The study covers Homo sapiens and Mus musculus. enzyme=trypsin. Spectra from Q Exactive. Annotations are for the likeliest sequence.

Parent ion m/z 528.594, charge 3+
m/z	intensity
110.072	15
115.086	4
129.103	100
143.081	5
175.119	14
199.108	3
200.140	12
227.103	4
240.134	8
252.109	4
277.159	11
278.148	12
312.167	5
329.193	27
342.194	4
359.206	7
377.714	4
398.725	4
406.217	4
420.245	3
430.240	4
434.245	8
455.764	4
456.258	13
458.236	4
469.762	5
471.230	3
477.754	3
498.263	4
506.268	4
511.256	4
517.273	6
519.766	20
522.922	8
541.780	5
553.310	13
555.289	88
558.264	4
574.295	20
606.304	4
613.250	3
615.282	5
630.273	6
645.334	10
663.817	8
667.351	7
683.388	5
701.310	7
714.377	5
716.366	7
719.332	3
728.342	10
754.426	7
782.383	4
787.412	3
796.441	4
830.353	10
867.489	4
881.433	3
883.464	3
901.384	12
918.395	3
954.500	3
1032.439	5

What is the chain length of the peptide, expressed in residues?
15 amino acid residues.

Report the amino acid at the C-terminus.
Arginine (R).

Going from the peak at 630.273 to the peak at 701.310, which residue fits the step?
The peaks are 71.037 apart, matching alanine (A) with residue mass 71.037.

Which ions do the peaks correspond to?
115.086  internal AA-CO
143.081  internal AA
175.119  y1
199.108  internal PE-CO
200.140  internal AK
227.103  internal PE
240.134  b2-H2O
278.148  y5++
312.167  y3-NH3
329.193  y3
342.194  y6++
377.714  y7++
458.236  y4
477.754  y9++
522.922  parent-NH3+++
541.780  y11++
555.289  y5
606.304  y12++
613.250  b6-NH3
630.273  b6
663.817  y13++
683.388  y6
701.310  b7
719.332  y14-H2O++
728.342  y14++
754.426  y7
830.353  b8
883.464  y8
901.384  b9
954.500  y9

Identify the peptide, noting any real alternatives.
1. KEDEGAAEAKPEPGR	0.99
Likely also present: RGGEASGTSDGGPPPSR/3 at m/z 528.92, with y3 359.206, y4 456.258, b5 471.230, y5 553.310, b6 558.264, b7 615.282, y7 667.351, y8 782.383, b10 918.395, b12 1032.439